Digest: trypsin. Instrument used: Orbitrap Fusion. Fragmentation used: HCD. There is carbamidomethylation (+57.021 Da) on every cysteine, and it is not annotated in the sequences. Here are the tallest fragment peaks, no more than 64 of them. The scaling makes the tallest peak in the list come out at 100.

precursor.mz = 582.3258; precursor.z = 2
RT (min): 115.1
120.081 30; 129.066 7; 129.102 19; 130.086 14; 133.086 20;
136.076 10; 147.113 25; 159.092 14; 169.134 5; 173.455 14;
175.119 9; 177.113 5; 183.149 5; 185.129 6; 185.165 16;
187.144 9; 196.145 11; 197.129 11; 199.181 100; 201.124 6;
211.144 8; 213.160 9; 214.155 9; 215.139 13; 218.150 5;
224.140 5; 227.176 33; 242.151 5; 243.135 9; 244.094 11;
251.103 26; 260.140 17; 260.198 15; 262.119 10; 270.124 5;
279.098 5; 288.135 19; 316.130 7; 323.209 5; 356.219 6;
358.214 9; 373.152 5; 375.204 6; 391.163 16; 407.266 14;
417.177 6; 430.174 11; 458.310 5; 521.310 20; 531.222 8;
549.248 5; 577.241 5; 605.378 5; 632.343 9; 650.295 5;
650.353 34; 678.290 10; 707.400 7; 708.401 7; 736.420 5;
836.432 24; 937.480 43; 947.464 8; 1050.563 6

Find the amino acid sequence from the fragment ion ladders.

A precursor at m/z 582.3258 with charge 2+ means a neutral mass of 1162.637 Da.

Start at 19.018 (water plus a proton) and follow the y series from the C-terminus:
y1 147.113: +128.095 = K
y2 260.198: +113.085 = L/I
y3 407.266: +147.068 = F
y4 521.310: +114.044 = N
y5 650.353: +129.043 = E
y6 836.432: +186.079 = W
y7 937.480: +101.048 = T
y8 1050.563: +113.083 = L/I
Between the last y ion and the whole peptide (MH+): 113.08 = L/I

Answer: the peptide is LLTWENFLK, with calculated mass 1162.639 Da. Caveat: nothing in these steps tells L from I.

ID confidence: 99%
Assignments: 120.081 is immonium F, 129.102 is y1-H2O, 130.086 is y1-NH3, 147.113 is y1, 159.092 is immonium W, 187.144 is LT-CO internal, 197.129 is LT-H2O internal, 199.181 is a2, 215.139 is LT internal, 227.176 is b2, 244.094 is EN internal, 260.140 is TW-CO internal, 260.198 is y2, 262.119 is NF internal, 270.124 is TW-H2O internal, 288.135 is TW internal, 316.130 is WE internal, 373.152 is ENF-H2O internal, 375.204 is NFL internal, 391.163 is ENF internal, 407.266 is y3, 417.177 is TWE internal, 430.174 is WEN internal, 521.310 is y4, 531.222 is TWEN internal, 577.241 is WENF internal, 632.343 is y5-H2O, 650.353 is y5, 836.432 is y6, 937.480 is y7, 1050.563 is y8